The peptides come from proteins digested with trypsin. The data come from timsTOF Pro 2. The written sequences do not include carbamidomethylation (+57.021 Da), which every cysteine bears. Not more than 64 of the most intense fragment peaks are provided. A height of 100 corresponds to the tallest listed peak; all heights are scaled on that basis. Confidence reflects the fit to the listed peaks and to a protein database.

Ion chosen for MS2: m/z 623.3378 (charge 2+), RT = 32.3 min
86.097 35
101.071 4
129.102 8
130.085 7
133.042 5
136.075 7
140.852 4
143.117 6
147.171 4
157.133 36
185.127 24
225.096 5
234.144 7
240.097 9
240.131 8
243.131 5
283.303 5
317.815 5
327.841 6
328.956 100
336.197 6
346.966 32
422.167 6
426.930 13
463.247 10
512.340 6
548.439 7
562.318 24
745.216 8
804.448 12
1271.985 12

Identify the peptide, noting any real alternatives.
ALEQEIVTQSK (confident, 99%)

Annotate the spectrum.
157.13 a2 | 86.10 imm. L/I | 562.32 y5 | 185.13 b2 | 804.45 y7 | 463.25 y4 | 129.10 y1-H2O | 130.09 y1-NH3 | 234.14 y2 | 101.07 imm. Q

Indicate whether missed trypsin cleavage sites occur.
Missed sites: 0.